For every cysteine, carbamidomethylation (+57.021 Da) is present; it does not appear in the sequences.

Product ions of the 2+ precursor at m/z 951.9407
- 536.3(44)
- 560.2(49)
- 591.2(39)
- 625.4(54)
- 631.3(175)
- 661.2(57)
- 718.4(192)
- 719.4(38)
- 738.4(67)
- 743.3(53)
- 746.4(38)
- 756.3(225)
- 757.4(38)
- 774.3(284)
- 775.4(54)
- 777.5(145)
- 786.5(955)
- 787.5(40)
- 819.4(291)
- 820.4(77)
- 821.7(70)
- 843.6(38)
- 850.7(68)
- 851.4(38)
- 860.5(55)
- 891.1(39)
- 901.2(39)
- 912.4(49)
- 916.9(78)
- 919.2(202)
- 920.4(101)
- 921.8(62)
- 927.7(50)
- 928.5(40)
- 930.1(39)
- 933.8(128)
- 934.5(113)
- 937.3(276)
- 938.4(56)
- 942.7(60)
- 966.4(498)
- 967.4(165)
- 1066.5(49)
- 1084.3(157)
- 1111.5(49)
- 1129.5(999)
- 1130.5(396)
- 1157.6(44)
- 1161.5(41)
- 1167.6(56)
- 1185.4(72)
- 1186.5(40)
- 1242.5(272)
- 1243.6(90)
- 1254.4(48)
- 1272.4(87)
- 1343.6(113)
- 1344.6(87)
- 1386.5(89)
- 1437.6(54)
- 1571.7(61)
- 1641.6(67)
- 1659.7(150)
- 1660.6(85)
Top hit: SDEPMTLYFTSGTTGAPK
How sure: 99%
Molecular formula: C83H127N19O30S
Calculated mass: 1901.8717 Da
Precursor mass error: -2.5 ppm
Share of listed intensity explained: 82%
Bond coverage: 9 of 17
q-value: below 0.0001
Precursor neutral mass: 1901.867 Da
Marked peaks:
- 560.2: b5
- 631.3: y7
- 661.2: b6
- 718.4: y8
- 719.4: y8 13C
- 746.4: a7
- 756.3: b7-H2O
- 757.4: b7-H2O 13C
- 774.3: b7
- 775.4: b7 13C
- 777.5: y15-H2O²⁺
- 786.5: y15²⁺
- 819.4: y9
- 820.4: y9 13C
- 919.2: b8-H2O
- 920.4: b8-H2O 13C
- 937.3: b8
- 938.4: b8 13C
- 966.4: y10
- 967.4: y10 13C
- 1066.5: b9-H2O
- 1084.3: b9
- 1111.5: y11-H2O
- 1129.5: y11
- 1130.5: y11 13C
- 1167.6: b10-H2O
- 1185.4: b10
- 1186.5: b10 13C
- 1242.5: y12
- 1243.6: y12 13C
- 1254.4: b11-H2O
- 1272.4: b11
- 1343.6: y13
- 1344.6: y13 13C
- 1571.7: y15
- 1641.6: b16-H2O
- 1659.7: b16
- 1660.6: b16 13C

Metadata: Derived from Magallana gigas. Sample details: material: gill mitochondria; extract: phosphoprotein-enriched mitochondrial proteins. The sample was digested using trypsin. Fragments were measured at unit resolution, so match them within 0.5 m/z.